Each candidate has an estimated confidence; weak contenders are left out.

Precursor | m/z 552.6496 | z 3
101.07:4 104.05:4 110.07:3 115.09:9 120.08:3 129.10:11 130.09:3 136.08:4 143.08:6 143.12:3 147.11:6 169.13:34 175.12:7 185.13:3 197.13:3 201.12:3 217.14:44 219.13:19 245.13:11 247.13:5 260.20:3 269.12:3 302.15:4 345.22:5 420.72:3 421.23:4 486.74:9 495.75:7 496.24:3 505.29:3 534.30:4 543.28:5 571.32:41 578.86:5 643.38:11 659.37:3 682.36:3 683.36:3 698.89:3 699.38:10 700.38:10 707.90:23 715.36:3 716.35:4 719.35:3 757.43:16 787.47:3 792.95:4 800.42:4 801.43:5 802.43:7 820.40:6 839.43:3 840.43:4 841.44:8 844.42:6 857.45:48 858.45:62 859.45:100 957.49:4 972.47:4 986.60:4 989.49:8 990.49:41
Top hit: AAVEEAVAKKAQLEAK
Chance of being right: 0.99
Modifications: none
Bonds covered: 9 of 15
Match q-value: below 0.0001
Protein: Efflux transporter, RND family, MFP subunit (Amuc_2029, B2UP68)
Position in protein: 107-122
Precursor neutral mass: 1654.927 Da
Stretches of unproven order: A6-V7, A8-K9, A11-A15
Annotation: y1 = 147.11; y6 = 659.37; y7 = 787.47; y9 = 986.60; y11^2+ = 578.86; y12^2+ = 643.38; y13^2+ = 707.90; y14^2+ = 757.43; y14^3+ = 505.29; y15^2+ = 792.95; b2 = 143.08; y1-18 = 129.10; y1-17 = 130.09; y2-17 = 201.12; y13-18^2+ = 698.89; y13-17^2+ = 699.38; a2 = 115.09; imm Q = 101.07
Likely co-fragmented peptide: IMGTQPEGIR (2+, m/z 551.29): y1 = 175.12; b2 = 245.13; b3 = 302.15; y3 = 345.22; y5 = 571.32; y7 = 800.42; y8 = 857.45

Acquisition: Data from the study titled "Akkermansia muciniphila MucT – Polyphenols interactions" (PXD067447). Taxon: Akkermansia muciniphila ATCC BAA-835. Sample details: strain: MucT (ATCC BAA-835); material: cells; medium: basal medium; treatment: vehicle control; time: 12 h. The peptides result from digestion with trypsin. Measured on Orbitrap Exploris 480 (HCD).